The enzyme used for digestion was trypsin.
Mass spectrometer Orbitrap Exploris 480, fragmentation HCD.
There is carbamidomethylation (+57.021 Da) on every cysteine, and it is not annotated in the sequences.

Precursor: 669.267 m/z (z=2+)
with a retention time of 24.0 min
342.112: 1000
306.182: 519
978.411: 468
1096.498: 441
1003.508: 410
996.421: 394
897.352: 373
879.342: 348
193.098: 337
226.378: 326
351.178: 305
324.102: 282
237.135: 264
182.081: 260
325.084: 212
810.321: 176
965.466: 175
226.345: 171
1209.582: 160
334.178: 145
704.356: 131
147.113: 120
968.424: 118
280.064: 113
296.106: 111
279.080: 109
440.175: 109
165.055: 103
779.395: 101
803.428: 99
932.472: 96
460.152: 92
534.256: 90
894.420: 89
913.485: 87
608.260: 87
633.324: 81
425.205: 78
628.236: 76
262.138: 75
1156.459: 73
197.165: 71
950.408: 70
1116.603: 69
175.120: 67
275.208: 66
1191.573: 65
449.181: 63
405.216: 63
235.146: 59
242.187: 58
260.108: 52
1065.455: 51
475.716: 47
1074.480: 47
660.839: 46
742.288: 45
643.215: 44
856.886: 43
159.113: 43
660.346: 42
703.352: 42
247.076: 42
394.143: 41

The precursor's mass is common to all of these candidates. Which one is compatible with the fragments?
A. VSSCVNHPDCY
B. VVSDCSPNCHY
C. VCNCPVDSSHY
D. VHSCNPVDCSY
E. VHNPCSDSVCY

Answer: E (VHNPCSDSVCY). Matched b and y ions stand at 4 for A, 2 for B, 3 for C, 3 for D and 10 for E.

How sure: very high
Fragment matches: y_1 at 182.081 | b_2 at 237.135 | y_2-H2O at 324.102 | y_2 at 342.112 | b_3 at 351.178 | b_8-H2O^2 at 440.175 | b_8^2 at 449.181 | internal PCSD at 460.152 | b_5 at 608.260 | b_7 at 810.321 | b_8-H2O at 879.342 | b_8 at 897.352 | a_9 at 968.424 | b_9-H2O at 978.411 | b_9 at 996.421 | b_10 at 1156.459